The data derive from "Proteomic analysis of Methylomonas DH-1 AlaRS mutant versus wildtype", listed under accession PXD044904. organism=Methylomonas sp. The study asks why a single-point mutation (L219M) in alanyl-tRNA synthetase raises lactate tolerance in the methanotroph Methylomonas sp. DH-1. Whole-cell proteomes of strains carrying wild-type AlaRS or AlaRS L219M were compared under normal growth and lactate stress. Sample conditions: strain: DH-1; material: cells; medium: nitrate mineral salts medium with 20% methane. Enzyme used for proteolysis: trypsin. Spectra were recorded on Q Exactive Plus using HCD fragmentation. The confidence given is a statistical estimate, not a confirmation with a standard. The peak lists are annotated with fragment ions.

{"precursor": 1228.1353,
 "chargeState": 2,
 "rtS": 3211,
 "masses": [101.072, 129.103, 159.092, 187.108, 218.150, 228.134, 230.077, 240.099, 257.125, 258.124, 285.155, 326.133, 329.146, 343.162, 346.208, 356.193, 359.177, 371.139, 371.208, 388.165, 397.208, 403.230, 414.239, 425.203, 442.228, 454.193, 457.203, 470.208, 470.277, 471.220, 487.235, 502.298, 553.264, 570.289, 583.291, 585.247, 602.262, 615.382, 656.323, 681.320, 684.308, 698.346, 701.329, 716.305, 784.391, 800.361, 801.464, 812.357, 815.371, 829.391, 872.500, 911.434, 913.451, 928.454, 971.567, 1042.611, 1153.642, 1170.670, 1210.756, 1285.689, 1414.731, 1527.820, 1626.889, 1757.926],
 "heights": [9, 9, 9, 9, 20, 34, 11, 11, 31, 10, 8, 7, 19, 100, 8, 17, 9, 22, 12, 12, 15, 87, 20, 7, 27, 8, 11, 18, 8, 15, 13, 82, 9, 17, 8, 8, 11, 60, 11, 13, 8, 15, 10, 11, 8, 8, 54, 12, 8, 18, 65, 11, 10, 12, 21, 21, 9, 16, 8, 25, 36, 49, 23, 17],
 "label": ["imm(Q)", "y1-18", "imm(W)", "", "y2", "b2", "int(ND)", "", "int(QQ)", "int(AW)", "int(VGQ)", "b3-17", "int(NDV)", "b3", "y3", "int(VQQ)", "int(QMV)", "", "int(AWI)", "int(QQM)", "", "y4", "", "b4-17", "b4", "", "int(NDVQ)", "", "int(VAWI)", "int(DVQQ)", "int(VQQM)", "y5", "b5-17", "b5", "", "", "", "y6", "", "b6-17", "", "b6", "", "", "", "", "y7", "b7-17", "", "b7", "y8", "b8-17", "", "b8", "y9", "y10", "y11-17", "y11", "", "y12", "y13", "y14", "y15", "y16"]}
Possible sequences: {"LNDVQQMVLEDQAVAWIVGQAK": "very high"}
Monoisotopic mass: 2454.2577 Da; Cleavages seen: 19 of 21; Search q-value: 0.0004; Protein match: Trigger factor (tig, A0AA91DD60); Position in protein: 395-416; Residues the ladder does not order: L1-N2, A21-K22